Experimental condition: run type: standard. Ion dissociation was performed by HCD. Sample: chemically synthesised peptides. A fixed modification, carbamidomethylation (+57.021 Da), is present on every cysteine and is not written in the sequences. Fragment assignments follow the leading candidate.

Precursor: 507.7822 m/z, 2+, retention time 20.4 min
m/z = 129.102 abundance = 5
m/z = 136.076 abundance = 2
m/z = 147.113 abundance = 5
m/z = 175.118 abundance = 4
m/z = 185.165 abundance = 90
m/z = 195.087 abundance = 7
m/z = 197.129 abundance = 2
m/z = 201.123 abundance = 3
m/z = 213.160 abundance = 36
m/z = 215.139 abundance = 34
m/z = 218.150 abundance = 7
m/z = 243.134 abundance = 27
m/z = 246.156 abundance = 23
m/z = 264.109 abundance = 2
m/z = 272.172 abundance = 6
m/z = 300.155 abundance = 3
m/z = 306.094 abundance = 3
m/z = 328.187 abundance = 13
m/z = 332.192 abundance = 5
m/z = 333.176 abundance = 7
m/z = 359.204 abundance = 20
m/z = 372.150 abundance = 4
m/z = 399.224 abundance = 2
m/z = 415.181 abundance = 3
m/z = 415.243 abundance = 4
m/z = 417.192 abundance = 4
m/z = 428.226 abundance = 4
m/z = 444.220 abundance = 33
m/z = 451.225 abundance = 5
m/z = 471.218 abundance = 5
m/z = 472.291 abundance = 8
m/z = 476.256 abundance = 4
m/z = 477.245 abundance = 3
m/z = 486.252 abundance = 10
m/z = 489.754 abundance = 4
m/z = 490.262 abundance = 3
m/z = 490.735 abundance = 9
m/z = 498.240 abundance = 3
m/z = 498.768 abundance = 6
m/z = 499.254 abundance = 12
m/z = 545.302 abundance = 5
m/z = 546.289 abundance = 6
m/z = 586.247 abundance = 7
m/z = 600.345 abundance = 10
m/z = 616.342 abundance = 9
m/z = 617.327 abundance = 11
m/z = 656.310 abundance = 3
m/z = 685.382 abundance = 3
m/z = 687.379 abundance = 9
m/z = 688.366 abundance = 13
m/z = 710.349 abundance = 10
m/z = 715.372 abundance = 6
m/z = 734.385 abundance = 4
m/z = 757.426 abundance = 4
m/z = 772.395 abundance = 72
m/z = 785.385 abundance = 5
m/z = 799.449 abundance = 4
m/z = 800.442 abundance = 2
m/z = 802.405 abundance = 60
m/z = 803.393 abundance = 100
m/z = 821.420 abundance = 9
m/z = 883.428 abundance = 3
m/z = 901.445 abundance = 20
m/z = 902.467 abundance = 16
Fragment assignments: y1 147.113, y2 218.150, y3 332.192, y5 545.302, y6 616.342, y7 687.379, y8 802.405, b2 213.160, b3 328.187, b4 399.224, y1-18 129.102, y2-17 201.123, y8-17 785.385, a2 185.165, internal DAAN 372.150
Possible identities:
1. LVDAANVNAK [99%]
Molecular formula: C43H75N13O15 | Precursor mass error: -0.7 ppm | Explained intensity: 32% | Bond coverage: 7 of 9